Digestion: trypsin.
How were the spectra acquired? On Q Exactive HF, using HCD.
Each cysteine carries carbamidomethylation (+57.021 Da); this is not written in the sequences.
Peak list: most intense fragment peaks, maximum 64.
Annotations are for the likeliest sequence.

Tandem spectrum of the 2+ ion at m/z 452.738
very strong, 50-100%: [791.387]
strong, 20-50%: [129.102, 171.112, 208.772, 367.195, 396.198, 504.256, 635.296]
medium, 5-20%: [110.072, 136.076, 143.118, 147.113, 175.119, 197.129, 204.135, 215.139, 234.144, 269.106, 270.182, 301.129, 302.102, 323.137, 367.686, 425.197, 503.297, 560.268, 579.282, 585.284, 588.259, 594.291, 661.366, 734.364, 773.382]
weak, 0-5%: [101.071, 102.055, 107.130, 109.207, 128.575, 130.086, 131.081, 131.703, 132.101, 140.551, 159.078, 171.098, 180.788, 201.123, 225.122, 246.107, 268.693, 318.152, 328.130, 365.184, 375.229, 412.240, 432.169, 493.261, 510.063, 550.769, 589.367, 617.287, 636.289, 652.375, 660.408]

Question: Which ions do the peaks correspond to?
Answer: y1 = 147.113, y2 = 204.135, y3 = 367.195, y4 = 504.256, y5 = 635.296, y5 2+ = 318.152, y6 = 734.364, y6 2+ = 367.686, y7 = 791.387, y7 2+ = 396.198, b2 = 171.112, b3 = 270.182, y1-H2O = 129.102, y1-NH3 = 130.086, a2 = 143.118, MH internal = 269.106, HY internal = 301.129, GVMH internal = 425.197, MHY internal = 432.169, immonium H = 110.072, immonium Y = 136.076

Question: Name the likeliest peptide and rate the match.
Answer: IGVMHYGK
Assignment confidence: 0.99
Alternative assignments: -